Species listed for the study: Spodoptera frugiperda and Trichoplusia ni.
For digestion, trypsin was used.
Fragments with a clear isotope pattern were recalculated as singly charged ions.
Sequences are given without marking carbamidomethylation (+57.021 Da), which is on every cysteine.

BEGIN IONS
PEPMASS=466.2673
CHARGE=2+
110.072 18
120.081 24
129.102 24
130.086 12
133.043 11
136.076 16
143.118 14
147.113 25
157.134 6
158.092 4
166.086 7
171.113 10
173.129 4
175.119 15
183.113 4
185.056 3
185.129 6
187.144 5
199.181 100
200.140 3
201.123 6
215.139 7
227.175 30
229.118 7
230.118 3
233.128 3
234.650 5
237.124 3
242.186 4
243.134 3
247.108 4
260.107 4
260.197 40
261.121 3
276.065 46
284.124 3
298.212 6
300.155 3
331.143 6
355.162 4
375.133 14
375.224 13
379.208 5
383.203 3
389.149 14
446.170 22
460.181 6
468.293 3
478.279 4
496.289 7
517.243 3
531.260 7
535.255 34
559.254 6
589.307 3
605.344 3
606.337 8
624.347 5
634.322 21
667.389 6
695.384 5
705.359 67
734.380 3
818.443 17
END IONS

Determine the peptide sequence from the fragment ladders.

With a charge of 2+, the precursor at m/z 466.2673 amounts to 930.520 Da as a neutral molecule.

y series | from C-terminus | start H2O + H+ (19.018):
y1 147.113: +128.095 = K
y2 260.197: +113.084 = L/I
y3 375.224: +115.027 = D
y4 535.255: +160.031 = C(+57.02)
y5 634.322: +99.067 = V
y6 705.359: +71.037 = A
y7 818.443: +113.084 = L/I
Whole peptide (MH+) minus the last y ion: 113.08 = L/I

Stepping through the b ions from the N-terminus, beginning from a proton (1.007):
b2 227.175: +226.168 = perhaps L/I + L/I
b3 298.212: +71.037 = A

The assignment is LLAVCDIK, and calculation gives its mass as 930.521 Da. The ladders do not distinguish L from I.

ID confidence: near certain, 99%
Fragment annotation: y1-18 129.10; y1-17 130.09; imm(C(cam)) 133.04; int. AV-28 143.12; y1 147.11; int. LA-28 157.13; int. AV 171.11; int. LA 185.13; a2 199.18; int. DI-28 201.12; b2 227.18; int. DI 229.12; y2-18 242.19; int. VC 260.11; y2 260.20; int. CD 276.07; b3 298.21; int. AVC 331.14; int. VCD 375.13; y3 375.22; int. CDI 389.15; int. AVCD 446.17; y4-18 517.24; y4 535.26; y5 634.32; y6 705.36; y7 818.44